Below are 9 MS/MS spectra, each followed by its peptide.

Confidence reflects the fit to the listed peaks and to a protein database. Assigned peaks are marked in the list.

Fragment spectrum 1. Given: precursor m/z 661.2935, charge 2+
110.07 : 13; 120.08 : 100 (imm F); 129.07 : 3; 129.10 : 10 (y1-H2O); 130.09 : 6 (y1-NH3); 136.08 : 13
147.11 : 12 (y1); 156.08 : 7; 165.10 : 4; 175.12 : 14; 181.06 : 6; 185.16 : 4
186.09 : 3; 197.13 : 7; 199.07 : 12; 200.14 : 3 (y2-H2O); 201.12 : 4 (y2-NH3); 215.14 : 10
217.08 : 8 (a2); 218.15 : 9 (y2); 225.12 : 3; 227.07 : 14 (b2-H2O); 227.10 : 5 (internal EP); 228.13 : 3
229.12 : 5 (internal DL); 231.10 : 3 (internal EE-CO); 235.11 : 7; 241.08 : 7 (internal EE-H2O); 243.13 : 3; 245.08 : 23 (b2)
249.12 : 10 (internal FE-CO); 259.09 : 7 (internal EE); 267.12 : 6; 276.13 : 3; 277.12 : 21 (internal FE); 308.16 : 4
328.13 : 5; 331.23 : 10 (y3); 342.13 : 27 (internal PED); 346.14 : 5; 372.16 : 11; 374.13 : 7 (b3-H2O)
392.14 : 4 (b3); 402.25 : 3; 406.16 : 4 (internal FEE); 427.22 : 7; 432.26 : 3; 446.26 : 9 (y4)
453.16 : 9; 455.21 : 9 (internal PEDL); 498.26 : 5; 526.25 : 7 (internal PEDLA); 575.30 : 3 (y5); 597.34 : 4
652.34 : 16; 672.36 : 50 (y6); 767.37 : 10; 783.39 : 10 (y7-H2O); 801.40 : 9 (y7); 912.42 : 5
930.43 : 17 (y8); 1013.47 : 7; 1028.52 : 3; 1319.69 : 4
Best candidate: EDFEEPEDLAK
Assignment confidence: confident
Intensity explained: 65% | Bond coverage: 9 of 10

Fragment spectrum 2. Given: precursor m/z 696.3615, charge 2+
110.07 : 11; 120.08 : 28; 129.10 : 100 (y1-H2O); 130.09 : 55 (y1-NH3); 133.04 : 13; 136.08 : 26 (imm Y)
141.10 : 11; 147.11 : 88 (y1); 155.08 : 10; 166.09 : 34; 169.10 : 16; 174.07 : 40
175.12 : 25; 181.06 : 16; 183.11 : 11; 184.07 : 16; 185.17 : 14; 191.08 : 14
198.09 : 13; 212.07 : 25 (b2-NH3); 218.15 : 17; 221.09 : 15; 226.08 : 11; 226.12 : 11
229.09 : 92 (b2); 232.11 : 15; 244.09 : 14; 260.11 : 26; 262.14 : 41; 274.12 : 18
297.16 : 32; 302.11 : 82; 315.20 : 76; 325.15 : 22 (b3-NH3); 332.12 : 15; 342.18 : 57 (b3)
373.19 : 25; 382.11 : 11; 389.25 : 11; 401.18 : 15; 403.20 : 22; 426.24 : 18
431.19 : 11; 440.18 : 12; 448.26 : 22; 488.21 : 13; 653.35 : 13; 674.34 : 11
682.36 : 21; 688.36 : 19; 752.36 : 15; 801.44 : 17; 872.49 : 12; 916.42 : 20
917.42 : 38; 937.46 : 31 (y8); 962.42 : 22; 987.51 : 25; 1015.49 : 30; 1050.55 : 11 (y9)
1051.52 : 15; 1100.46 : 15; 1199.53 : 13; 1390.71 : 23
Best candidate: NNLIVEYNDAVK
Assignment confidence: probable
Intensity explained: 31% | Bond coverage: 4 of 11

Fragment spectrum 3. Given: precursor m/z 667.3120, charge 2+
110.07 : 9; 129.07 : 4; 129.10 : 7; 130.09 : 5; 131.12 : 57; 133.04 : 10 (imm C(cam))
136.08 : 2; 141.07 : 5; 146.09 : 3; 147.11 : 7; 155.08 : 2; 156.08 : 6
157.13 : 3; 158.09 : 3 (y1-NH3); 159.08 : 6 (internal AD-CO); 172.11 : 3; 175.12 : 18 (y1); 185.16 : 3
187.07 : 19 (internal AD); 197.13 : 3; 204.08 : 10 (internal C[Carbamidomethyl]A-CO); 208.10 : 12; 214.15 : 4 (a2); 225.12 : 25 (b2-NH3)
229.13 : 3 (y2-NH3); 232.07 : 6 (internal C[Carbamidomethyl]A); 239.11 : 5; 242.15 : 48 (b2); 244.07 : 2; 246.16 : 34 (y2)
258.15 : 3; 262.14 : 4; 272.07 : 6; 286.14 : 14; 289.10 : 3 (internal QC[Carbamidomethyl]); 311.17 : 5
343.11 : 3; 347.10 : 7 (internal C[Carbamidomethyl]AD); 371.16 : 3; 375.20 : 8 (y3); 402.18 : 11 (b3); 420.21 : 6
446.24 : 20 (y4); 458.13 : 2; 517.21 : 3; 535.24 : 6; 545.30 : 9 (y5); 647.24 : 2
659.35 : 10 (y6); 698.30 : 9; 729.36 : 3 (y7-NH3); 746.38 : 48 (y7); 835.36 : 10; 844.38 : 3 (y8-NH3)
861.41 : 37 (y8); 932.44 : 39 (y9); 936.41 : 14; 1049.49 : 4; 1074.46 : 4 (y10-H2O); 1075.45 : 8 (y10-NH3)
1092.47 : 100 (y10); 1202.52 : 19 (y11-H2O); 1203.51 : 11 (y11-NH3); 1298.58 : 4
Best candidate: LQC[Carbamidomethyl]ADSNVAEAR
Assignment confidence: confident
Intensity explained: 69% | Bond coverage: 10 of 11 | Protein's organism: Spodoptera frugiperda

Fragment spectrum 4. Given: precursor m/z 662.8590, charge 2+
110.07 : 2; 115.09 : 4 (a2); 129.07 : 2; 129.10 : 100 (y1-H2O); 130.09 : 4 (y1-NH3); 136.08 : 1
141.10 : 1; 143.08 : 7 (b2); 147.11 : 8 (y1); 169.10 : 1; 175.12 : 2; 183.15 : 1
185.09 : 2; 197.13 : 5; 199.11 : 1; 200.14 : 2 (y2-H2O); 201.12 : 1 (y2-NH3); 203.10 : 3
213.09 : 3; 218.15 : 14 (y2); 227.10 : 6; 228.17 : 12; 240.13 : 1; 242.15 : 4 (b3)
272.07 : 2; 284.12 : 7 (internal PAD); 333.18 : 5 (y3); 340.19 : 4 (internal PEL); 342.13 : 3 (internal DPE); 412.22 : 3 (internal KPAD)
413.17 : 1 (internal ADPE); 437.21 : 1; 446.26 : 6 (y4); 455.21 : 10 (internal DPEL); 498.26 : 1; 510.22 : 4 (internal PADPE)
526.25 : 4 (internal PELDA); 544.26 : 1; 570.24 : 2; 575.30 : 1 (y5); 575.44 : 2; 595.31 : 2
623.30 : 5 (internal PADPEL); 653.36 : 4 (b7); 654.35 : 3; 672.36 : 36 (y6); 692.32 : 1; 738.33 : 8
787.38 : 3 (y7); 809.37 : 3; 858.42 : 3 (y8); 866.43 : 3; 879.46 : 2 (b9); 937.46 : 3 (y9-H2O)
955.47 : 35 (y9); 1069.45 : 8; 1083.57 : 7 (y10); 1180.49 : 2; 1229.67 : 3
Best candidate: AAVKPADPELDAK
Assignment confidence: confident
Intensity explained: 77% | Bond coverage: 11 of 12 | Protein's organism: Spodoptera frugiperda

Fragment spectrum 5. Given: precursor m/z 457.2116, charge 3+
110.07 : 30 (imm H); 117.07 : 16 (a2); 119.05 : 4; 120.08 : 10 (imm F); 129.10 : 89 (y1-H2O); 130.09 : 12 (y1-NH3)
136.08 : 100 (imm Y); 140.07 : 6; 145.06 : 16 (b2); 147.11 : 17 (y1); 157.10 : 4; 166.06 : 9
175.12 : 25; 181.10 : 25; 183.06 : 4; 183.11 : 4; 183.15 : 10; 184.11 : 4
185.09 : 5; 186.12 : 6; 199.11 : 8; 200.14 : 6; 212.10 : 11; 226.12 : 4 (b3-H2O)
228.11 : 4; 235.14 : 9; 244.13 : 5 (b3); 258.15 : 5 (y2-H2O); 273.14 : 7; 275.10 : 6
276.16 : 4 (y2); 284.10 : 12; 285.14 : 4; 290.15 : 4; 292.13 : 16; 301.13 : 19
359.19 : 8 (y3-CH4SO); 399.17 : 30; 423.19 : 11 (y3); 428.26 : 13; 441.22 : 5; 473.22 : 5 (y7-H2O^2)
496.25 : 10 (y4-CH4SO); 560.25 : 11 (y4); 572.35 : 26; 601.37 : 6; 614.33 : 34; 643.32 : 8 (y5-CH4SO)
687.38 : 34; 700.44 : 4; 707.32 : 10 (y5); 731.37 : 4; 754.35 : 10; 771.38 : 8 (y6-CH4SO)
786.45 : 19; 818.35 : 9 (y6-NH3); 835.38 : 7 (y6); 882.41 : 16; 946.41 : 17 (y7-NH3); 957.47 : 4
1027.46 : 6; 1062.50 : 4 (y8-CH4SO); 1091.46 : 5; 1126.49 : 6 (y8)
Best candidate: SGVYQQFHM[Oxidation]EK
Assignment confidence: confident
Intensity explained: 50% | Bond coverage: 8 of 10

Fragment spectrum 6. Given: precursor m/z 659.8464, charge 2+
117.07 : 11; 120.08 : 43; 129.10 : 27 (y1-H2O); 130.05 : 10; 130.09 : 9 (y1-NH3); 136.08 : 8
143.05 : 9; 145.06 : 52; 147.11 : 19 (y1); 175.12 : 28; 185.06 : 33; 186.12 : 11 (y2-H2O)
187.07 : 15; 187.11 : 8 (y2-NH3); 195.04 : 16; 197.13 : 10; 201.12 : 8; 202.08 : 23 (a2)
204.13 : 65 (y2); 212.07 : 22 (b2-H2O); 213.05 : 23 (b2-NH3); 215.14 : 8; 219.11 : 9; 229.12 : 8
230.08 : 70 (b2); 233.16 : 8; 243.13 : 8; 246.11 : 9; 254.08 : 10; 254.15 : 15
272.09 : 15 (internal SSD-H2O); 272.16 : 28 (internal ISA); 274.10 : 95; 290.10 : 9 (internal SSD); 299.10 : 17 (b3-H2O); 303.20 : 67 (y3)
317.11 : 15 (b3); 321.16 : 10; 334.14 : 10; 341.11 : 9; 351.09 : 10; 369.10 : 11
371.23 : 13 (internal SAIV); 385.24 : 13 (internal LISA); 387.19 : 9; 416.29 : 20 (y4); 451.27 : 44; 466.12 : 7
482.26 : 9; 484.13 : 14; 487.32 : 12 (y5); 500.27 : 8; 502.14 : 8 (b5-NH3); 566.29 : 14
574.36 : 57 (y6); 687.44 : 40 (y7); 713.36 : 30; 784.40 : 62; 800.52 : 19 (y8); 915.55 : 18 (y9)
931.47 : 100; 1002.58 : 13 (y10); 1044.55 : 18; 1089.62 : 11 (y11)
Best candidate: DNSSDLISAIVGK
Assignment confidence: confident
Intensity explained: 46% | Bond coverage: 11 of 12

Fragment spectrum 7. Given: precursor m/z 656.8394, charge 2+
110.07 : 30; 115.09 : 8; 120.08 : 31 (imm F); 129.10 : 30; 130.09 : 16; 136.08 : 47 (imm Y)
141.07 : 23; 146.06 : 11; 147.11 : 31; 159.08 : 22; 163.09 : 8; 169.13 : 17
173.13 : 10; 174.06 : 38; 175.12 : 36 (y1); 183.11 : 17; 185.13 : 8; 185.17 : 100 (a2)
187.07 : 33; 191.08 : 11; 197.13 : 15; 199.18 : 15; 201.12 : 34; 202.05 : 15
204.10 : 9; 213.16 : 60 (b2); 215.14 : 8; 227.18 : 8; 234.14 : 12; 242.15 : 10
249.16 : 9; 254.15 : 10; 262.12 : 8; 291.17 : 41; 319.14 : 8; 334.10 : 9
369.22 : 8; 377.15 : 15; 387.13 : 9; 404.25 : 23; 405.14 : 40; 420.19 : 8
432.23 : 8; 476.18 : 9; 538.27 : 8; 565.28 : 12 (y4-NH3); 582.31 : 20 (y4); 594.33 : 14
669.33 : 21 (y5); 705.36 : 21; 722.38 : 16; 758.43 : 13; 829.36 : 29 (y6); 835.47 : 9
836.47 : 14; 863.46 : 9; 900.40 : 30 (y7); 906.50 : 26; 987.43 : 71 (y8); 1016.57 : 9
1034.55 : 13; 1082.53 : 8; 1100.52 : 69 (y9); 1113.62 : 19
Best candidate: VILSAC[Carbamidomethyl]SPYFR
Assignment confidence: confident
Intensity explained: 39% | Bond coverage: 7 of 10

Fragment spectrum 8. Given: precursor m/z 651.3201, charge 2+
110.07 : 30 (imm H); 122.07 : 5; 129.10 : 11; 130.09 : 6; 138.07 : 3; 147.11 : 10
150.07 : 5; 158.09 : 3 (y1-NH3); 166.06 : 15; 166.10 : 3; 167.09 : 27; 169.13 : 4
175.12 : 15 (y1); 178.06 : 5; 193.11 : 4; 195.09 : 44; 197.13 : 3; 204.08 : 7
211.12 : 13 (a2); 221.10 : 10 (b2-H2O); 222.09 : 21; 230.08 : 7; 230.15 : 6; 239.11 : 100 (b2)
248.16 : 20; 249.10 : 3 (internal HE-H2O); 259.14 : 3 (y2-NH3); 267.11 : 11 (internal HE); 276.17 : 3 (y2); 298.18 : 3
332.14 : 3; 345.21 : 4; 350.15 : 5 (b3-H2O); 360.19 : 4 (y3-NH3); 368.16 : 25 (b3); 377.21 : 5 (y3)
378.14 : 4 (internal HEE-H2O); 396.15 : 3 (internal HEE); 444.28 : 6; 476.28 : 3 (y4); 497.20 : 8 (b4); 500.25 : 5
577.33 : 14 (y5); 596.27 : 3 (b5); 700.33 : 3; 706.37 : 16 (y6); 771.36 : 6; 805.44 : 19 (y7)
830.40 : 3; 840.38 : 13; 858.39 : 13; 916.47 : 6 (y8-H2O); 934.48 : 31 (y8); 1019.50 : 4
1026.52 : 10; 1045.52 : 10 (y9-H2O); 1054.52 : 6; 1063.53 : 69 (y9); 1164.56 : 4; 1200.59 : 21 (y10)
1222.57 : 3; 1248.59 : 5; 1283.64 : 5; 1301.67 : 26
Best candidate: THEEVETVTTR
Assignment confidence: confident
Intensity explained: 57% | Bond coverage: 10 of 10

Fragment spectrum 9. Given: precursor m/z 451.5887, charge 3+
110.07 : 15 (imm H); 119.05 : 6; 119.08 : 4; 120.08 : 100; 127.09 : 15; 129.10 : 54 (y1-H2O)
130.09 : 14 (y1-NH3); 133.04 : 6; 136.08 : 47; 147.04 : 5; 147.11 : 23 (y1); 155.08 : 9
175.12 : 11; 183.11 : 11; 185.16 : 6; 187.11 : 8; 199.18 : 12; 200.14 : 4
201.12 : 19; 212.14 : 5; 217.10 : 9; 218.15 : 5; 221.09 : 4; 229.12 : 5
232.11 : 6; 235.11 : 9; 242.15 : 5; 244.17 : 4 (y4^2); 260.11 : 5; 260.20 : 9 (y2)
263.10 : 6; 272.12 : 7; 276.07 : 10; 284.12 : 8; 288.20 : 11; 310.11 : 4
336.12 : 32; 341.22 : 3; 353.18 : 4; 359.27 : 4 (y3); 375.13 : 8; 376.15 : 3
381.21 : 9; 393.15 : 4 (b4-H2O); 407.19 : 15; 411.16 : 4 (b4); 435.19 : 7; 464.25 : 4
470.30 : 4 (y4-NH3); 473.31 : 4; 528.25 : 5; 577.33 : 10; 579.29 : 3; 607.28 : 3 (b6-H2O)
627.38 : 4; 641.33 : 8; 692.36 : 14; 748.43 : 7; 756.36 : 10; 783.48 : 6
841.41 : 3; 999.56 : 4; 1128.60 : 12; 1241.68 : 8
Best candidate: GDHTLTQLQVLK
Assignment confidence: probable
Intensity explained: 20% | Bond coverage: 5 of 11

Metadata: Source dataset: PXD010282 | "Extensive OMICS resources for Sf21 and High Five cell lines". The study's record names Spodoptera frugiperda and Trichoplusia ni. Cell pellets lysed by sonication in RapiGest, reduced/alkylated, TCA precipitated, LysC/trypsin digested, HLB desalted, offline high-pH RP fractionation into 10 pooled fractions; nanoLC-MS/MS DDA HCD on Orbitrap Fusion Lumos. The proteins had been digested by trypsin. Fragments with a clear isotope pattern were recalculated as singly charged ions.